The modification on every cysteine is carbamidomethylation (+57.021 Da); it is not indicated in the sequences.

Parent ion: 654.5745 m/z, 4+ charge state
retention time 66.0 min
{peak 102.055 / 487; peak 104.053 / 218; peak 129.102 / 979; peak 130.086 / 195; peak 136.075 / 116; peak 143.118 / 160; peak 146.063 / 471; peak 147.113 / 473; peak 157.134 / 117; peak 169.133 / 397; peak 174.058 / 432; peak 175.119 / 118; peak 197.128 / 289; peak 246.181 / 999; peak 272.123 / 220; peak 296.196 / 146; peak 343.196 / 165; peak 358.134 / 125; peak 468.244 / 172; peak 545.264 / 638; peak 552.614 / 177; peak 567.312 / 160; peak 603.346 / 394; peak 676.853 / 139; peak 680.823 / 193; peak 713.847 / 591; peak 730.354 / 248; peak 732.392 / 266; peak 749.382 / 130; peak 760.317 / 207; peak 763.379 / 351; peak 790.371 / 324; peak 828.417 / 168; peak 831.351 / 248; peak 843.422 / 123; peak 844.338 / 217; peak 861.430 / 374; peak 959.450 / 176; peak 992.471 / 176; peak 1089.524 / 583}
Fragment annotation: y1+ +K at 147.11, y2+ +V at 246.18, y6+ at 603.35, y7+ +E at 732.39, y8+ +E at 861.43, y9+ +M at 992.47, y10+ +P at 1089.52, y10++ at 545.26, y13++ +GDV at 680.82, y14++ +V at 730.35, y16++ +PV at 828.42, y16+++ at 552.61, y1-H2O+ at 129.10, y1-NH3+ at 130.09, y3-H2O+ at 343.20, y8-H2O+ at 843.42, internal-PV-CO at 169.13, internal-PV at 197.13, internal-VGD at 272.12, internal-PVV at 296.20, internal-PVVGD at 468.24, internal-PVVGDV at 567.31, E immonium at 102.06, M immonium at 104.05
Candidates:
  (carb)-MEDDKVAKPVVGDVPMEEGGKDVK: 40%
  something unlisted: 60%
Neutral mass: 2614.269 Da

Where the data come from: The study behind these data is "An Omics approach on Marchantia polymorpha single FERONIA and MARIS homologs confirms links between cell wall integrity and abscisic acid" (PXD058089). Sample organism: Marchantia polymorpha. Protein cleavage by trypsin. Instrument: Q Exactive Plus; fragmentation: HCD.